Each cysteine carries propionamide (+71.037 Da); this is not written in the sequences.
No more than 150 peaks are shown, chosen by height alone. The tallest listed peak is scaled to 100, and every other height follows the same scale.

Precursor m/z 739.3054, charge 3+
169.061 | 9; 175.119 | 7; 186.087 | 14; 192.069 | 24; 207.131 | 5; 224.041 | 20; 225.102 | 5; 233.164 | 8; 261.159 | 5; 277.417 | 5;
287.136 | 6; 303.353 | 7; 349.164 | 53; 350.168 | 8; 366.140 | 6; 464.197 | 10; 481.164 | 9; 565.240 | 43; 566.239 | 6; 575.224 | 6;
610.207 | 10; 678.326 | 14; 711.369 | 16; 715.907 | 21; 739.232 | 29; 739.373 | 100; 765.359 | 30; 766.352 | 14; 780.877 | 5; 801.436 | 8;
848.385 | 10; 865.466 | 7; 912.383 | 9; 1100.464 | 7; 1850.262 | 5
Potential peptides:
- GQTNCYQSYSTM(+15.99)SITDCR: secure
Modifications: oxidation on M12; Molecular formula: C88H138N26O35S3; Monoisotopic mass: 2214.8980 Da; Intensity explained: 41%; Bond coverage: 11 of 17; Source protein: Ribonuclease pancreatic (RNASE1, P61823); Protein positions: 94-111; Protein's organism: Bos taurus; Precursor neutral mass: 2214.894 Da; Cleavage: one end was not made by the enzyme
Annotated peaks: 175.119 (y(1)) | 349.164 (y(2)) | 464.197 (y(3)) | 565.240 (y(4)) | 678.326 (y(5)) | 765.359 (y(6)) | 912.383 (y(7)) | 1100.464 (y(9)) | 186.087 (b(2)) | 287.136 (b(3)) | 575.224 (b(5)) | 169.061 (b(2)-NH3) | 350.168 (y(2) isotope) | 566.239 (y(4) isotope)

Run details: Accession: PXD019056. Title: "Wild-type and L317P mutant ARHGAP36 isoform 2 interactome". Species of origin: Mus musculus. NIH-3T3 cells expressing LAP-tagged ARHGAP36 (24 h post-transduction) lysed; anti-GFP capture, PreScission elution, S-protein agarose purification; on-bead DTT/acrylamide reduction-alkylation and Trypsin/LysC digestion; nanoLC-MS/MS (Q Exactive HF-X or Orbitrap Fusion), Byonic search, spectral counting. Conditions of this sample: strain: NIH-3T3; material: fibroblast cells; treatment: retroviral transduction of ARHGAP36-LAP; time: 24 hours after transduction; medium: DMEM with 10% calf serum; extract: LAP tandem affinity purification (anti-GFP and S-protein beads), on-bead digest. The enzyme used for digestion was trypsin.